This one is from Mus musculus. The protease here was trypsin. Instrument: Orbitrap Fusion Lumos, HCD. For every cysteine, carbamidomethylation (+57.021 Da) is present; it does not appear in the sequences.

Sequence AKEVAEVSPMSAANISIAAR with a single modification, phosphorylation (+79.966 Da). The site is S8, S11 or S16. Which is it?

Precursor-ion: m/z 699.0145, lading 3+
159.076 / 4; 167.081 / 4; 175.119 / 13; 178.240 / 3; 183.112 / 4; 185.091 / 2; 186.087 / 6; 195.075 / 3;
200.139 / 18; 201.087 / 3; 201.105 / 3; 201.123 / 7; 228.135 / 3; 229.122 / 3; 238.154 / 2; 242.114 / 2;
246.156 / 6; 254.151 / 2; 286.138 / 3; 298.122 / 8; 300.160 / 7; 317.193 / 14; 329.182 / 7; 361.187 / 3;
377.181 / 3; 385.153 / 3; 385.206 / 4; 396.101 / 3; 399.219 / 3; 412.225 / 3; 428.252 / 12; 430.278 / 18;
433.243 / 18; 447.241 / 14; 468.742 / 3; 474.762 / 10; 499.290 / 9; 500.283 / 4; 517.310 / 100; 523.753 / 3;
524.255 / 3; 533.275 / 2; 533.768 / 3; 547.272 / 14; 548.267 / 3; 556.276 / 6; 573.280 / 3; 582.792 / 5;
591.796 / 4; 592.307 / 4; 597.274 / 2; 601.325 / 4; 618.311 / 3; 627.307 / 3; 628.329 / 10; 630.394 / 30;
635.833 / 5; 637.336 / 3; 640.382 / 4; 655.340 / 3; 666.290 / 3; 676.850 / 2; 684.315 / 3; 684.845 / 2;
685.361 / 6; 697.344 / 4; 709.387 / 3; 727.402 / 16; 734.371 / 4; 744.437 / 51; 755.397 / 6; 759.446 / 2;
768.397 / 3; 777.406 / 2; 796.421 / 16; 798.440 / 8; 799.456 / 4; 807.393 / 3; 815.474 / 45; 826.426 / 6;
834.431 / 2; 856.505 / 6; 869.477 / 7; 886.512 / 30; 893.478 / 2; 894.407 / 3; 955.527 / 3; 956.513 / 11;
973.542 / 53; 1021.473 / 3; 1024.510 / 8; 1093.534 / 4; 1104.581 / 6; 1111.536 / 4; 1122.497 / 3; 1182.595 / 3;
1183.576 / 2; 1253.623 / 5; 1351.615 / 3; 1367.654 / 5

S8 accounts for y12²⁺ at 601.325, y10 at 973.542 and y11 at 1104.581, which S11 cannot do. With the modification on S8 there is a fit to y5 at 517.310, y7 at 744.437 and y10 at 973.542; with it on S16 there is not. Site assignment: S8 (AKEVAEVS[+79.9663]PMSAANISIAAR).

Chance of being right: 99%
Peak identities: {"y1": 175.119, "y2": 246.156, "y3": 317.193, "y4": 430.278, "y5": 517.310, "y6": 630.394, "y7": 744.437, "y8": 815.474, "y9": 886.512, "y10": 973.542, "y11": 1104.581, "y12²⁺": 601.325, "b2": 200.139, "b3": 329.182, "b4": 428.252, "b5": 499.290, "b6": 628.329, "b7": 727.402, "b8": 894.407, "b10": 1122.497, "b13": 1351.615, "y5-NH3": 500.283, "y8-NH3": 798.440, "y9-NH3": 869.477, "y10-H2O": 955.527, "y10-NH3": 956.513, "y12-H2O²⁺": 592.307, "y13-H3PO4²⁺": 635.833, "y14-H3PO4²⁺": 685.361, "b2-NH3": 183.112, "b7-H2O": 709.387, "b8-H3PO4": 796.421, "b9-H3PO4": 893.478, "b9-H3PO4²⁺": 447.241, "b10-H3PO4": 1024.510, "b11-H3PO4": 1111.536, "b11-H3PO4²⁺": 556.276, "b12-H3PO4": 1182.595, "b12-H3PO4²⁺": 591.796, "b13-H3PO4": 1253.623, "b13-H3PO4²⁺": 627.307, "b14-H3PO4": 1367.654, "internal-SA": 159.076, "internal-AN": 186.087, "internal-AE": 201.087, "internal-IS": 201.123, "internal-NI": 228.135, "internal-S[+79.9663]PM": 396.101}